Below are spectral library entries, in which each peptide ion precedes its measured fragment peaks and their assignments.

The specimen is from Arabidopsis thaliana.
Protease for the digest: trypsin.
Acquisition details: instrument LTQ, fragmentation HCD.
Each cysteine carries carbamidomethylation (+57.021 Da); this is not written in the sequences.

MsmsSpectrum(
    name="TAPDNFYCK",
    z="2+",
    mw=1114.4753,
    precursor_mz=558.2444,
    peakList={101.071: 316, 102.055: 76, 104.053: 137, 110.071: 204, 112.087: 63, 115.087: 67, 119.081: 63, 120.081: (183, "Imm-F"), 129.066: 53, 129.102: (452, "y1-H2O"), 130.086: (187, "y1-NH3"), 133.043: (93, "Imm-C(cam)"), 133.060: 217, 136.075: (542, "Imm-Y"), 141.102: 64, 143.118: 145, 145.097: (999, "a2"), 147.112: (452, "y1"), 155.081: (76, "b2-H2O"), 156.076: 66, 157.133: 115, 158.092: 102, 169.133: 241, 171.113: 66, 173.092: (484, "b2"), 173.128: 153, 175.119: 537, 183.076: 55, 185.091: 157, 185.128: 239, 185.164: 102, 186.123: 93, 187.071: 108, 193.096: 64, 200.102: 53, 201.087: 84, 201.122: 114, 204.134: 65, 213.086: 225, 213.160: 53, 214.118: 63, 215.139: 132, 216.097: 66, 217.082: 66, 217.136: 401, 218.150: 57, 226.119: 59, 226.155: 102, 229.116: 89, 244.165: 729, 245.131: 112, 251.120: 75, 251.150: 58, 254.113: 54, 258.144: 132, 260.106: 94, 260.196: 56, 271.176: 155, 272.070: 109, 272.172: 66, 276.155: 211, 284.196: 120, 288.202: 75, 307.143: (268, "y2"), 314.170: 101, 327.129: (158, "internal PDN"), 332.192: 60, 345.215: 144, 373.190: 69, 375.224: 276, 385.152: 52, 413.245: 62, 428.238: 239, 444.291: 61, 446.202: 89, 461.270: 81, 463.691: (67, "y7-NH3²⁺"), 468.263: 56, 470.204: (199, "y3"), 472.201: (836, "y7²⁺"), 474.198: (98, "internal PDNF"), 502.244: 52, 531.321: 61, 532.309: 125, 541.340: 135, 603.345: 149, 609.268: 71, 617.274: (83, "y4"), 637.262: (57, "internal PDNFY"), 674.384: 166, 701.422: 65, 731.317: (217, "y5"), 740.337: 99, 745.420: 246, 846.337: (272, "y6"), 852.466: 67, 856.456: 98, 873.476: 172, 902.473: 57, 943.397: (321, "y7")}
)
Probability correct: 99%